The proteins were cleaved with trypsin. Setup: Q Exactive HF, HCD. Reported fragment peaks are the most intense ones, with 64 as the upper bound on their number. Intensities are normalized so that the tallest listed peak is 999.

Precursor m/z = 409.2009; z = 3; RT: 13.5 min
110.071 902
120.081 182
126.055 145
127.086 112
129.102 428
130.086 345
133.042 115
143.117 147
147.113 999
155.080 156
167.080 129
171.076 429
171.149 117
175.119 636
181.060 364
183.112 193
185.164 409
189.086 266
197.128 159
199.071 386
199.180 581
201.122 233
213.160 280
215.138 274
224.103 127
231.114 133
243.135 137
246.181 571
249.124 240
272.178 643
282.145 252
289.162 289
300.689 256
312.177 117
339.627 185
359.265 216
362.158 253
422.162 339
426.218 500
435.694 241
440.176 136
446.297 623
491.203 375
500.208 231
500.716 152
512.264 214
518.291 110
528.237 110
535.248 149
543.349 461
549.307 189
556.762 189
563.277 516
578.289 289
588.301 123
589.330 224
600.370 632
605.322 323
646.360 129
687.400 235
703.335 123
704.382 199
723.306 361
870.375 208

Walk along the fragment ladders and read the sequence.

The uncharged mass of the precursor at m/z 409.2009 (3+) is 1224.581 Da.

y-ion ladder, read starting at the C-terminus, from H2O plus a proton (19.018):
y1 175.119: +156.101 = R
y2 289.162: +114.043 = N
y3 426.218: +137.056 = H
y4 563.277: +137.059 = H
y5 723.306: +160.029 = C(+57.02)
y6 870.375: +147.069 = F
From the last y ion to the intact peptide (MH+): 355.21 = a gap, left open

Sequence with mass gaps: <355.21>FC[Carbamidomethyl]HHNR.

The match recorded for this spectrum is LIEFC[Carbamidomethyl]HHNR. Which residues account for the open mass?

LIE weighs 355.211, for the gap of 355.21.
Whole peptide: calculated 1224.582 Da, measured 1224.581.

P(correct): 0.99
Explained peaks:
- 110.071: imm(H)
- 120.081: imm(F)
- 133.042: imm(C(cam))
- 175.119: y1
- 199.180: a2
- 282.145: y4^2+
- 289.162: y2
- 362.158: y5^2+
- 426.218: y3
- 435.694: y6^2+
- 491.203: y7-H2O^2+
- 500.208: y7^2+
- 556.762: y8^2+
- 563.277: y4
- 723.306: y5
- 870.375: y6